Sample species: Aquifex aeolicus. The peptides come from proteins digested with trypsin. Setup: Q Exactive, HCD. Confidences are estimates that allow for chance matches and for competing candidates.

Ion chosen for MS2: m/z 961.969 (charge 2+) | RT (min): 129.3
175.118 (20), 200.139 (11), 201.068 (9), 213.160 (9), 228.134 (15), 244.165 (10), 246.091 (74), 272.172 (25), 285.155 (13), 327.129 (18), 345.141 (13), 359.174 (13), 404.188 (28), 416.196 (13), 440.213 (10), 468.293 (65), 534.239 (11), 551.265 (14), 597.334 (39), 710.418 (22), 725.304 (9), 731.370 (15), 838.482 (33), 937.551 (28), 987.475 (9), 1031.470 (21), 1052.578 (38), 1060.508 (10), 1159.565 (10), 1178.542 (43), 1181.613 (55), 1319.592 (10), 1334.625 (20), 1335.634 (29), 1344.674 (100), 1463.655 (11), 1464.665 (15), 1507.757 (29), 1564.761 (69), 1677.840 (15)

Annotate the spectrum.
y1 +R = 175.118 | y2 +P = 272.172 | y4 +PV = 468.293 | y5 +E = 597.334 | y6 +I = 710.418 | y7 +Q = 838.482 | y8 +V = 937.551 | y9 +D = 1052.578 | y10 +E = 1181.613 | y11 +Y = 1344.674 | y12 +Y = 1507.757 | y13 +G = 1564.761 | y14 +L = 1677.840 | b2 +MN = 246.091 | b3 +L = 359.174 | b4 +G = 416.196 | b6-NH3 = 725.304 | internal NL-CO = 200.139 | internal NL = 228.134 | internal NLG = 285.155

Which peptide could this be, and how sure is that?
1. MNLGYYEDVQIEPVPR, probability 99%

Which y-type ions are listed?
y1, y2, y4, y5, y6, y7, y8, y9, y10, y11, y12, y13 and y14.

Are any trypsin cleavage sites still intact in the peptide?
No missed cleavages.

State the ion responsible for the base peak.
For m/z 1344.674, the assignment is y11: the last 11 residues (YEDVQIEPVPR), charge 1+.

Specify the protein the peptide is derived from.
Outer membrane protein assembly factor BamA (omp, O67326), residues 417 to 432.